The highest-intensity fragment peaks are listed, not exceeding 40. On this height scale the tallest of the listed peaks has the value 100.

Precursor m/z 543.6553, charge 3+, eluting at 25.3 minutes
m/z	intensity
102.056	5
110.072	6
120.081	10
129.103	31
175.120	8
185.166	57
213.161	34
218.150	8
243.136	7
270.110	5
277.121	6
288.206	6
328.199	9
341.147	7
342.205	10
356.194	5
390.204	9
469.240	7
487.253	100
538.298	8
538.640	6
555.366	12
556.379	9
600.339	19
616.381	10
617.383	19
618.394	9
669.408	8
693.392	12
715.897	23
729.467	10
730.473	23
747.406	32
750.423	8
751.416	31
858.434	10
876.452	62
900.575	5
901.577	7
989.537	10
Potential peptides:
* HILTVGEPLNPAVIR (90%)
Modifications: none; Molecular formula: C74H125N21O20; Calculated monoisotopic mass: 1627.9410 Da; Precursor mass error: +1.9 ppm; Backbone bonds with an ion: 5 of 14; Protein's organism: Acididesulfobacillus acetoxydans; Measured neutral mass: 1627.944 Da; Stretches of unproven order: H1-E7, P8-L9, P11-V13
Assignments: 102.056 (immonium E) | 110.072 (immonium H) | 175.120 (y(1)+) | 288.206 (y(2)+) | 555.366 (y(5)+) | 669.408 (y(6)+) | 750.423 (b(7)+)

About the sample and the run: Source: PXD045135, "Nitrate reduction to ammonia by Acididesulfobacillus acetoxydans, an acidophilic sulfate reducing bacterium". The biological source of the sample is Acididesulfobacillus acetoxydans. The sample: strain: DSM 29876; material: cells; medium: anoxic basal medium with glycerol and yeast extract; time: mid-exponential phase; treatment: nitrate as electron acceptor (20 mM nitrate). Protein digestion was performed with trypsin. The instrument was Orbitrap Exploris 480, and the fragmentation method was HCD.